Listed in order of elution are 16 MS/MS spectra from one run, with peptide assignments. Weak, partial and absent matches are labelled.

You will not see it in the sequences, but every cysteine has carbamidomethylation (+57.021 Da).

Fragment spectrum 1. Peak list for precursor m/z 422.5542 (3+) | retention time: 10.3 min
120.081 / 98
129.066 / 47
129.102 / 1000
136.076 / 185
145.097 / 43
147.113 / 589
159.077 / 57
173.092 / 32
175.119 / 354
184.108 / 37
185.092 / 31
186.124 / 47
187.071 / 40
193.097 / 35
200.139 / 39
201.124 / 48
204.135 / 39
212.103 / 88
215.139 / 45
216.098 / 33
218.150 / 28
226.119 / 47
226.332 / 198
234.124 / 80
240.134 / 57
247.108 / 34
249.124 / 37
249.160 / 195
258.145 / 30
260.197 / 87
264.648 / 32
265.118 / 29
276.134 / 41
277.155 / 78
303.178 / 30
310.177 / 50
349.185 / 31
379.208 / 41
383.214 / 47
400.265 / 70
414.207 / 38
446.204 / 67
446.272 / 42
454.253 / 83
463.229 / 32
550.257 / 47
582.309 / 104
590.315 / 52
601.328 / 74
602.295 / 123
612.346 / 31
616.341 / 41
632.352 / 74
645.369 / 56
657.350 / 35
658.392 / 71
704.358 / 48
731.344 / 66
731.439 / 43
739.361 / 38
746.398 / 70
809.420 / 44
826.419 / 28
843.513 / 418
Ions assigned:
147.113 → y1
218.150 → y2
590.315 → y5
704.358 → y6
186.124 → b2
349.185 → b3
463.229 → b4
129.102 → y1-H2O
200.139 → y2-H2O
201.124 → y2-NH3
446.204 → b4-NH3
136.076 → Y immonium
First choice: KGYNVNDEKAK
Confidence in the match: confident

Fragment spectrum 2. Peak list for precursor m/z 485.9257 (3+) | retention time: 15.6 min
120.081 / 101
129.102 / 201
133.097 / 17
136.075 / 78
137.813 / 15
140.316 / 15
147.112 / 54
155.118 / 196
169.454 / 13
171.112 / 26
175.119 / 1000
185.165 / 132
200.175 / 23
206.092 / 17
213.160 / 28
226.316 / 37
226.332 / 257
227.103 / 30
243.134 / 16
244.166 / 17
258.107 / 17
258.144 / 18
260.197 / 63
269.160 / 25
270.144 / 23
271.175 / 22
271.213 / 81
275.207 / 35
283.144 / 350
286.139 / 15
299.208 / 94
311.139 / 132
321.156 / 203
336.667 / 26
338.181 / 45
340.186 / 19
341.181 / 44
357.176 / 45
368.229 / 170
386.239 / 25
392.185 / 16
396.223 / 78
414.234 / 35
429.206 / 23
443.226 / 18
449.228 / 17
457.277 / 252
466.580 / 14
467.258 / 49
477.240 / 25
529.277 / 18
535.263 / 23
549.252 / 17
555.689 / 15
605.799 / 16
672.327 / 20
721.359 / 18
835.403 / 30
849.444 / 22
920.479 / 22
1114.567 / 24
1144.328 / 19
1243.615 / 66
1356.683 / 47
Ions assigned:
147.112 → y1
275.207 → y2
849.444 → y7
920.479 → y8
529.277 → y9²⁺
1114.567 → y10
1243.615 → y11
1356.683 → y12
213.160 → b2
129.102 → y1-H2O
185.165 → a2
First choice: VLEGHAEKDAMKK
Confidence in the match: probable

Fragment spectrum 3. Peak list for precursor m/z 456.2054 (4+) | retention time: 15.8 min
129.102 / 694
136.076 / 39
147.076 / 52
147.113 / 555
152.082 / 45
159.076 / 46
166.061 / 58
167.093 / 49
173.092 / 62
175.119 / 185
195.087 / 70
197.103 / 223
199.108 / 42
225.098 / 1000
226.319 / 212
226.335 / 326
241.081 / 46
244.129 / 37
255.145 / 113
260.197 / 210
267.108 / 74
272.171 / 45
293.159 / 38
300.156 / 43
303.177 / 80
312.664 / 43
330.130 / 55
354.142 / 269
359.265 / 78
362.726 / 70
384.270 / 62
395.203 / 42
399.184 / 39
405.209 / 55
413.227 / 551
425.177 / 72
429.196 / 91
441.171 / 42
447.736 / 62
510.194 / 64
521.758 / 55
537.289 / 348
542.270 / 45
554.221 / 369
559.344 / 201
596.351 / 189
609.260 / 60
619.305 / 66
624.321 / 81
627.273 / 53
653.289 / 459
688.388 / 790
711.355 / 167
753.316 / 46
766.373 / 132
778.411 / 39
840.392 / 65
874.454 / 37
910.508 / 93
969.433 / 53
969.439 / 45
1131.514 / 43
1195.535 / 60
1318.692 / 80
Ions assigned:
175.119 → y1
303.177 → y2
537.289 → y4
624.321 → y5
312.664 → y5²⁺
711.355 → y6
840.392 → y7
969.439 → y8
1195.535 → y10
399.184 → y10³⁺
627.273 → b6
609.260 → b6-H2O
First choice: VSEHSSPEEESSPHQR
Confidence in the match: probable
Likely interfering peptide: SHEAEVLK (2+, m/z 456.74): y1 147.113, b2 225.098, y2 260.197, b3 354.142, y3 359.265, b4 425.177, b5 554.221, y5 559.344, b6 653.289, y6 688.388, b7 766.373

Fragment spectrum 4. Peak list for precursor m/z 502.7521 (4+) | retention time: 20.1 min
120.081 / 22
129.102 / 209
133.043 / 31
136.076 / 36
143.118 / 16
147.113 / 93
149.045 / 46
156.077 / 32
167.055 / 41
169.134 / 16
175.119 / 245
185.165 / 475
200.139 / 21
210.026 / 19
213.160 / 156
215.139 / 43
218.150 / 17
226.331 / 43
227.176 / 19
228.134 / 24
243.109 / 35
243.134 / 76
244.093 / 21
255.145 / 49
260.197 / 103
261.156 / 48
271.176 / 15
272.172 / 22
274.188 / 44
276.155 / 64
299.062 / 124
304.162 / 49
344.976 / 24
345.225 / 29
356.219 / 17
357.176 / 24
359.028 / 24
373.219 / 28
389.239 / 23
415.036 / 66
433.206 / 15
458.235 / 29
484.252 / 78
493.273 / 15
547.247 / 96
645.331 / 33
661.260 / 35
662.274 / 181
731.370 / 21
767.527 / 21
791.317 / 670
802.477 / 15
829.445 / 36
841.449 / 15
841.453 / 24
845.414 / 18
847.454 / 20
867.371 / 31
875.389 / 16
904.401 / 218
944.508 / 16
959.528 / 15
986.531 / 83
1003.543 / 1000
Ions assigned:
175.119 → y1
645.331 → y5
841.453 → y7
133.043 → a1
First choice: CEAVCGKPKHPVDQVQR
Confidence in the match: possible
Likely interfering peptide: VLEDNEER (2+, m/z 502.24): b2 213.160, y2 304.162, y3 433.206, y4 547.247, y5 662.274, y6 791.317, y7 904.401

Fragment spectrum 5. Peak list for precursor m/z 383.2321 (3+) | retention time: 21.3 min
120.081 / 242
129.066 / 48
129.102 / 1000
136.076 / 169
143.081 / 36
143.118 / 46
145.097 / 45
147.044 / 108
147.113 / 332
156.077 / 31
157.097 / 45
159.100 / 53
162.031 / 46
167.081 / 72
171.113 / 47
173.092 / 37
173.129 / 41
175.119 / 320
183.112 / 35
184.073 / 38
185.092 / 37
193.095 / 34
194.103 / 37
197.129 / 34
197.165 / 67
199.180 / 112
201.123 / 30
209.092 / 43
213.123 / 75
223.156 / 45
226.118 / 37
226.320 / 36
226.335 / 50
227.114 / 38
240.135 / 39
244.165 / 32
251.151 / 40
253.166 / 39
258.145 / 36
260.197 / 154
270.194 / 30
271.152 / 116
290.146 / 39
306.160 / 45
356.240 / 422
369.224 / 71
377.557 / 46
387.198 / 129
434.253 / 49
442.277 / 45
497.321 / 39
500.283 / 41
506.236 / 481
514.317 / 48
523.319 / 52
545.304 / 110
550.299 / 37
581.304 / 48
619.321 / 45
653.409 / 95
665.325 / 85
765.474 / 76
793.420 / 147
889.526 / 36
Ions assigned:
147.113 → y1
550.299 → y4
665.325 → y5
793.420 → y6
129.102 → y1-H2O
258.145 → y2-NH3
377.557 → p-NH3³⁺
120.081 → F immonium
First choice: KLIKDFQQK
Confidence in the match: confident

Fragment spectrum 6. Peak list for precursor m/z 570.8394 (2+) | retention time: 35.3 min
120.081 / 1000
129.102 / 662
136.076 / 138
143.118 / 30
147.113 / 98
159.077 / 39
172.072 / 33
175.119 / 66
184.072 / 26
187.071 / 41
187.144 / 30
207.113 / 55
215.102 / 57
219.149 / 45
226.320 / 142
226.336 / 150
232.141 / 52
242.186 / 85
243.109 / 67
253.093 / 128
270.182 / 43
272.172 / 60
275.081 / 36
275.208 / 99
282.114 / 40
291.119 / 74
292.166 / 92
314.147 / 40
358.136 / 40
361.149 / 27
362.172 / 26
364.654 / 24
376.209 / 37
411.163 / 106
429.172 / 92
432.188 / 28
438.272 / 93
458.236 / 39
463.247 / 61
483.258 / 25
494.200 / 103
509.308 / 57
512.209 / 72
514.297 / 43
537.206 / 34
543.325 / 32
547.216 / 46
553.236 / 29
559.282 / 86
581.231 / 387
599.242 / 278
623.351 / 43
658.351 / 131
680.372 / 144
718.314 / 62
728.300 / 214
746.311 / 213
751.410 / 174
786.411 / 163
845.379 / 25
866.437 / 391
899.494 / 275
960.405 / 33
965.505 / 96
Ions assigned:
175.119 → y1
232.141 → y2
458.236 → y4
559.282 → y5
658.351 → y6
786.411 → y7
899.494 → y8
514.297 → y9²⁺
242.186 → b2
First choice: LKLQVTPEGR
Confidence in the match: probable

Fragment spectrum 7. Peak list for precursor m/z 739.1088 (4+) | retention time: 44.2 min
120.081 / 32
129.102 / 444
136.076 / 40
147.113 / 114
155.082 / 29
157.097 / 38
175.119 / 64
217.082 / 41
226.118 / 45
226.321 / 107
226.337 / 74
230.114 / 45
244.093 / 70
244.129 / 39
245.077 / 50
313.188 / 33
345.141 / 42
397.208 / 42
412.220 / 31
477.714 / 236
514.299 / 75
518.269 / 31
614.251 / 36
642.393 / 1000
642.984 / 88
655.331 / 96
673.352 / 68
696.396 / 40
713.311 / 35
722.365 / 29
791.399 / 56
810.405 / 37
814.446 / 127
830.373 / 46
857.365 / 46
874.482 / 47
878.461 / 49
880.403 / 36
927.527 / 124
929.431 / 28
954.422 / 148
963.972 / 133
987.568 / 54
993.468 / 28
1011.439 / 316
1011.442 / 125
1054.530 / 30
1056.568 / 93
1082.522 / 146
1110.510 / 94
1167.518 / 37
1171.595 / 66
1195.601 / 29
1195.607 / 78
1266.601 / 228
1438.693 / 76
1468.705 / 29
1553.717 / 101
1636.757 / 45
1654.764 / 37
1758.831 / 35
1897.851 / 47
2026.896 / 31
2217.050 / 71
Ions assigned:
147.113 → y1
642.393 → y5
814.446 → y7
927.527 → y8
1056.568 → y9
1171.595 → y10
244.129 → b2
673.352 → b6
810.405 → b7
1082.522 → b10
1195.607 → b11
655.331 → b12²⁺
1438.693 → b13
1553.717 → b14
1654.764 → b15
1897.851 → b17
2026.896 → b18
129.102 → y1-H2O
313.188 → y5-NH3²⁺
226.118 → b2-H2O
993.468 → b9-H2O
1636.757 → b15-H2O
1054.530 → a10
217.082 → int(DT)
230.114 → int(TQ)
244.093 → int(NE)
245.077 → int(ED)
345.141 → int(DTQ)
First choice: KDTQTVHSNALNEDTQDELGDPRLEK
Confidence in the match: confident

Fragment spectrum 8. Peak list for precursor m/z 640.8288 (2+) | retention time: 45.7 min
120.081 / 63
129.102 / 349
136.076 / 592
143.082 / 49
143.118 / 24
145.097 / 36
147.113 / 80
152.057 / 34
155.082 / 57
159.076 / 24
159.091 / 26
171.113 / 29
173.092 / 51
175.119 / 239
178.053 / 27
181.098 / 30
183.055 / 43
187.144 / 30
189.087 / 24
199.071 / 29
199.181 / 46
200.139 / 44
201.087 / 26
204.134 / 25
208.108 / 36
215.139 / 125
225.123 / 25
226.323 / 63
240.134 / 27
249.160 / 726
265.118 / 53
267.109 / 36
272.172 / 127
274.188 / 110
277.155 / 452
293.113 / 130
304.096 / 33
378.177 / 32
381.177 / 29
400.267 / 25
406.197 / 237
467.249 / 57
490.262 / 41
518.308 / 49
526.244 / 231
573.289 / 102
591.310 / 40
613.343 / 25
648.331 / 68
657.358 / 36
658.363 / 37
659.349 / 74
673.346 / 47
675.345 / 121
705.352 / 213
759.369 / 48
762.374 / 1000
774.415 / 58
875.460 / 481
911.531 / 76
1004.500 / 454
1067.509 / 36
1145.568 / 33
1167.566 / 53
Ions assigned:
175.119 → y1
274.188 → y2
490.262 → y4
591.310 → y5
648.331 → y6
705.352 → y7
762.374 → y8
875.460 → y9
1004.500 → y10
1167.566 → y11
277.155 → b2
406.197 → b3
249.160 → a2
143.118 → int(IG-CO)
159.076 → int(GT)
171.113 → int(IG)
189.087 → int(TS)
265.118 → int(YE-CO)
293.113 → int(YE)
136.076 → Y immonium
First choice: LYEIGGGTSEVR
Confidence in the match: confident

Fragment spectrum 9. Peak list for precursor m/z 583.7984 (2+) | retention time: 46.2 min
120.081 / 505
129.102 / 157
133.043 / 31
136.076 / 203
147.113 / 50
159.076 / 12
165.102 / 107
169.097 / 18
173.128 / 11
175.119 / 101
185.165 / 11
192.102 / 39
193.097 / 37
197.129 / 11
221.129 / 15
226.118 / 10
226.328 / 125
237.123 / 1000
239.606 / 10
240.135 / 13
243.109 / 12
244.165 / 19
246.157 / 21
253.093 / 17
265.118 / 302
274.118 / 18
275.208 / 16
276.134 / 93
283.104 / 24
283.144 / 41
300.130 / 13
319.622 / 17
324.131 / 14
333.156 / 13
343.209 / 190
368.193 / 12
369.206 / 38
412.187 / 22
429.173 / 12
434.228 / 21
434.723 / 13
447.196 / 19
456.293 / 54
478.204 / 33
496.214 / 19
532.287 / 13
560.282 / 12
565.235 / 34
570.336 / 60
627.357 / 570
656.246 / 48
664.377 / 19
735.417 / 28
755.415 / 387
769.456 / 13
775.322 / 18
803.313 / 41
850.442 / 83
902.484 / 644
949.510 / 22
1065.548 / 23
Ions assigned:
175.119 → y1
246.157 → y2
343.209 → y3
456.293 → y4
570.336 → y5
627.357 → y6
755.415 → y7
902.484 → y8
1065.548 → y9
265.118 → b2
412.187 → b3
237.123 → a2
169.097 → int(PA)
276.134 → int(FQ)
300.130 → int(QGN)
333.156 → int(FQG)
447.196 → int(FQGN)
120.081 → F immonium
136.076 → Y immonium
First choice: TYFQGNLPAR
Confidence in the match: confident
Likely interfering peptide: HDAATCFVDAGNAFKK (3+, m/z 584.61): y1 147.113, b2 253.093, y2 275.208, b3 324.131, b5 496.214, b6 656.246, y6 664.377, y7 735.417, b7 803.313, y8 850.442, y9 949.510

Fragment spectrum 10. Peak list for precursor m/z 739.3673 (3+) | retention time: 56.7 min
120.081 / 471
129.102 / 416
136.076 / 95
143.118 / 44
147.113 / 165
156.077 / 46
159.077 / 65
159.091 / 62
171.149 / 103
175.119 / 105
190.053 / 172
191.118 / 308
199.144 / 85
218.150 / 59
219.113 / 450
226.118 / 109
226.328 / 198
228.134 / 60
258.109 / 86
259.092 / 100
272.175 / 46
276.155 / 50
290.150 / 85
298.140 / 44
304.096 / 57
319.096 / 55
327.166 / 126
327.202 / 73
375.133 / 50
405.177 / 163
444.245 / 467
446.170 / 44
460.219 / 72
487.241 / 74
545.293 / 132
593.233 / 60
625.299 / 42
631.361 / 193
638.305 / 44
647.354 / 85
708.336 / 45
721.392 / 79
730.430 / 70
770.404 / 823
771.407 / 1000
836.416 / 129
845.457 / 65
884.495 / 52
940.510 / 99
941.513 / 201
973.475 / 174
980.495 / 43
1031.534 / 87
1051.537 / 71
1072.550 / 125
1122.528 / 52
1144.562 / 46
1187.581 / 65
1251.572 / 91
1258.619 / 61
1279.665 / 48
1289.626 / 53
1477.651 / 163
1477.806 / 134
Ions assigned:
147.113 → y1
218.150 → y2
721.392 → y7
836.416 → y8
973.475 → y9
487.241 → y9²⁺
1072.550 → y10
159.077 → b2
1144.562 → b11
129.102 → y1-H2O
120.081 → F immonium
136.076 → Y immonium
First choice: TGISEGHTVYVVHDGFEGLAK
Confidence in the match: probable
Likely interfering peptide: FAADMGIPQTPAEK (2+, m/z 738.36): b2 219.113, y2 276.155, b3 290.150, b4 405.177, y4 444.245, y5 545.293, y7 770.404, y9 940.510

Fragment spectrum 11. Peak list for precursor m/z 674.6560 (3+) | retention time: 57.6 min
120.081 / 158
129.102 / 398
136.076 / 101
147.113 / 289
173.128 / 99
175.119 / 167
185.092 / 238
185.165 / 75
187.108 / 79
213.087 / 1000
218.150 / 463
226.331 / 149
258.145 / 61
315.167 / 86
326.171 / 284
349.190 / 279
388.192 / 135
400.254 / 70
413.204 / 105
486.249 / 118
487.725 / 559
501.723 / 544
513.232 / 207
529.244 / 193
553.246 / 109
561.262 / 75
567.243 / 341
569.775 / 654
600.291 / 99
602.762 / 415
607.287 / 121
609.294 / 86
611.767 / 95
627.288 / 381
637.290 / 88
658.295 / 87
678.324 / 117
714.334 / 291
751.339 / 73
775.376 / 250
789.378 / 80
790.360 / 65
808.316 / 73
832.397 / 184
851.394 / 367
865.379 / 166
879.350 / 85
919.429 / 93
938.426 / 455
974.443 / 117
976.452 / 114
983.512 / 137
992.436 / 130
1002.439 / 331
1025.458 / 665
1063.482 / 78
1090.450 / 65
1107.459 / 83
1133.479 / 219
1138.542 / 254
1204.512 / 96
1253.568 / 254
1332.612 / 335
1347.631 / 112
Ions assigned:
175.119 → y1
607.287 → y5
678.324 → y6
775.376 → y7
388.192 → y7²⁺
832.397 → y8
919.429 → y9
976.452 → y10
1063.482 → y11
258.145 → b3
315.167 → b4
First choice: SGLGLGAASGSTSGSGPADSVMR
Confidence in the match: probable

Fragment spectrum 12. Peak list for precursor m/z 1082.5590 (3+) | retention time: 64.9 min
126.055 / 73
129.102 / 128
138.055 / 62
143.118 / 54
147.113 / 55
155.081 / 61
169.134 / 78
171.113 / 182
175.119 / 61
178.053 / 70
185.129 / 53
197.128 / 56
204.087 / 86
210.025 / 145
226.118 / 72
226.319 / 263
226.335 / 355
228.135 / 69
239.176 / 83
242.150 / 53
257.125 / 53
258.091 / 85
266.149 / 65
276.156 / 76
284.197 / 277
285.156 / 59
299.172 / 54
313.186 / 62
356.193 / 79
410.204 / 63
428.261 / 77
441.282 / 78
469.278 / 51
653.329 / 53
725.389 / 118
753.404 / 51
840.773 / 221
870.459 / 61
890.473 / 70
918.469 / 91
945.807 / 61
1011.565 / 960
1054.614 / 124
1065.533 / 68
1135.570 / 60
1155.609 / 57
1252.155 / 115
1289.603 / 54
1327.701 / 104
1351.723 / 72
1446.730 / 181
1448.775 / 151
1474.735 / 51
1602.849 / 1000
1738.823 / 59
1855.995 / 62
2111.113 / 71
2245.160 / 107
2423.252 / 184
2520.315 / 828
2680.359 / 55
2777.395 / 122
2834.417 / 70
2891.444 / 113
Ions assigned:
147.113 → y1
276.156 → y2
870.459 → y8
1155.609 → y10
1351.723 → y12
1448.775 → y13
753.404 → y14²⁺
1602.849 → y15
1855.995 → y18
2111.113 → y21
2423.252 → y25
2520.315 → y26
2680.359 → y27
2777.395 → y28
2834.417 → y29
2891.444 → y30
171.113 → b2
284.197 → b3
469.278 → b6
129.102 → y1-H2O
1252.155 → y26-NH3²⁺
143.118 → a2
441.282 → a6
155.081 → int(GP)
169.134 → int(PV-CO)
185.129 → int(AL)
197.128 → int(PV)
226.118 → int(GPA)
242.150 → int(LAG)
258.091 → int(PC)
266.149 → int(PPA)
299.172 → int(LAGG)
313.186 → int(ALAG)
410.204 → int(PPASG)
First choice: VALAGGPCPPASGPASGPVPGPPVERPPLATDEK
Confidence in the match: confident

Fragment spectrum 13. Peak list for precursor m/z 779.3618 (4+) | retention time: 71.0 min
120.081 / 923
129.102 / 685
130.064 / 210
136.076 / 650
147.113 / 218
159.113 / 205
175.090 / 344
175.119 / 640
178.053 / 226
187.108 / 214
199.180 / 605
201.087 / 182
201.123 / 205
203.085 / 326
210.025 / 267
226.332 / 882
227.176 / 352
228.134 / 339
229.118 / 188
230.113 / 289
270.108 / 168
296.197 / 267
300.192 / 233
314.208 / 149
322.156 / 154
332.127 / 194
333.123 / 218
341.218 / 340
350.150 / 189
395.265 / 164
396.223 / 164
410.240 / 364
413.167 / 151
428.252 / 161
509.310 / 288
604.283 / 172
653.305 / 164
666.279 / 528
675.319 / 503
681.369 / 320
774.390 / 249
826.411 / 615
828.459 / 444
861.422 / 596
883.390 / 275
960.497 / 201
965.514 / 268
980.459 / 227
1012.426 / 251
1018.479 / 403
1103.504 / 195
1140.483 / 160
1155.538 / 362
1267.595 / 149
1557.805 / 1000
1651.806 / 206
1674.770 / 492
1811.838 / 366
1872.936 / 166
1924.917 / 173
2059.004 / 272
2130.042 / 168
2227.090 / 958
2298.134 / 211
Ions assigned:
175.119 → y1
604.283 → y4
675.319 → y5
774.390 → y6
861.422 → y7
960.497 → y8
1872.936 → y16
2059.004 → y18
2130.042 → y19
2227.090 → y20
2298.134 → y21
203.085 → b2
332.127 → b3
175.090 → a2
270.108 → int(GPD)
413.167 → int(PDEA)
136.076 → Y immonium
First choice: MAESGPDEAPAGEAAAREWEVVSVAEYHR
Confidence in the match: probable

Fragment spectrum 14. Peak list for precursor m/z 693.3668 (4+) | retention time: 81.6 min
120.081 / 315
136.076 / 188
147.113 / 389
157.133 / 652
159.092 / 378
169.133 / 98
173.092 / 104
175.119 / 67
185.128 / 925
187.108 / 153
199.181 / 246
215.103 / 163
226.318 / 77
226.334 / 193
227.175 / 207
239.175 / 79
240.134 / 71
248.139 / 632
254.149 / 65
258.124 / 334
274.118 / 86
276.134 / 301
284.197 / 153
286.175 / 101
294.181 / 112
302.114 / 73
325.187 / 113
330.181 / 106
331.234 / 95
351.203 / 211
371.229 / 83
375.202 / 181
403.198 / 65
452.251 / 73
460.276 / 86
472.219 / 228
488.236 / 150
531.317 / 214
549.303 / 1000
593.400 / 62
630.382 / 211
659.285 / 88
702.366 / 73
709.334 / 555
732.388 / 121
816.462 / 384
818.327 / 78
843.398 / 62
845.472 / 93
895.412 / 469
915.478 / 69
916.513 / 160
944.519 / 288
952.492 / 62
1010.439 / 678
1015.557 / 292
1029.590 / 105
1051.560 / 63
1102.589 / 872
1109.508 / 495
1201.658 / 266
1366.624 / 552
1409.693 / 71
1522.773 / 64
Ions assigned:
147.113 → y1
1409.693 → y12
1522.773 → y13
227.175 → b2
593.400 → b6
187.108 → y4-NH3²⁺
488.236 → y5-NH3
199.181 → a2
136.076 → Y immonium
First choice: LILPVGPAGGNQMLEQYDKLQDGSVK
Confidence in the match: possible
Likely interfering peptide: ALVSAQWVAEALK (2+, m/z 693.39): b2 185.128, b3 284.197, y3 331.234, b4 371.229, y4 460.276, y5 531.317, y6 630.382, y7 816.462, y8 944.519, y9 1015.557, y10 1102.589, y11 1201.658

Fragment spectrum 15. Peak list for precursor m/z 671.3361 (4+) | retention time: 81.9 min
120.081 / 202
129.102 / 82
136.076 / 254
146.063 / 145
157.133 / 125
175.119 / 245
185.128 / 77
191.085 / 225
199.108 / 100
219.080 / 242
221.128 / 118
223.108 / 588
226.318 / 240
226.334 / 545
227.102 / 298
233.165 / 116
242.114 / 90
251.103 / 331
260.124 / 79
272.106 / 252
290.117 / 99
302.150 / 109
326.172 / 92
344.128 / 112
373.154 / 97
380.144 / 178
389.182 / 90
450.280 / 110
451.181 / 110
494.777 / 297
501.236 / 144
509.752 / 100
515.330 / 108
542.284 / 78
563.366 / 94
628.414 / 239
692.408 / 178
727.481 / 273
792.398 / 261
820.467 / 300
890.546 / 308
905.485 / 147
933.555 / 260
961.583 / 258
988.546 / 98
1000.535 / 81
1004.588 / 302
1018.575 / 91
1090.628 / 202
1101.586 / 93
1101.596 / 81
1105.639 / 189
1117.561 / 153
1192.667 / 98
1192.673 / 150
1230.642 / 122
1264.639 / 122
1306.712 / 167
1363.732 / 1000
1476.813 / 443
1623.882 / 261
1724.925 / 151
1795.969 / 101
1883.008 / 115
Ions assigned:
175.119 → y1
1000.535 → y8
1101.586 → y9
1264.639 → y10
185.128 → b2
542.284 → b5
157.133 → a2
120.081 → F immonium
136.076 → Y immonium
First choice: LAEEVPMDVASYLYTGDFHQLKR
Confidence in the match: probable
Likely interfering peptide: SYEAYVLNIIR (2+, m/z 670.86): b2 251.103, b3 380.144, b4 451.181, y4 515.330, y5 628.414, y6 727.481, y7 890.546, y8 961.583, y9 1090.628

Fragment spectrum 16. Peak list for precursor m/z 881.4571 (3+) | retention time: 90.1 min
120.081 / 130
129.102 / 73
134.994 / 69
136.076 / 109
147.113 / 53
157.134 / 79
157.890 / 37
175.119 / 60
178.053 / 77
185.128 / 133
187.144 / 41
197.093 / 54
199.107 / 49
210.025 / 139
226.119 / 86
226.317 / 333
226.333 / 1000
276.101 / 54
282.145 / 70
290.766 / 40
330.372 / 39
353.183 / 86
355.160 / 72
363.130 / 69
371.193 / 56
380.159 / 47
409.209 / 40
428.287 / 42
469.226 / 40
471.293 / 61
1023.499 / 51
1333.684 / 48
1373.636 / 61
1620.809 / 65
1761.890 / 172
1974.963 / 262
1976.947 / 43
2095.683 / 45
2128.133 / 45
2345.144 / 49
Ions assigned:
147.113 → y1
1620.809 → y13
1974.963 → y16
1023.499 → y17²⁺
2345.144 → y20
185.128 → b2
129.102 → y1-H2O
157.134 → a2
136.076 → Y immonium
First choice: ALIPTTAPQEPETYEDIIRDIEK
Confidence in the match: probable

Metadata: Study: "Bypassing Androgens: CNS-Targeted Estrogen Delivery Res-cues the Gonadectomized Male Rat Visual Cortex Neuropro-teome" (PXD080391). Origin (species): Rattus norvegicus. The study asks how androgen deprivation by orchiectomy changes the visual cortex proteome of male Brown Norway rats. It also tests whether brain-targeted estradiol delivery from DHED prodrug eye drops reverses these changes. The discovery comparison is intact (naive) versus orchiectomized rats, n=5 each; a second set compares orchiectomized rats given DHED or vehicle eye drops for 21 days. Conditions of this sample: strain: Brown Norway; material: visual cortex. The peptides result from digestion with trypsin. The instrument in this experiment was Orbitrap Exploris 480.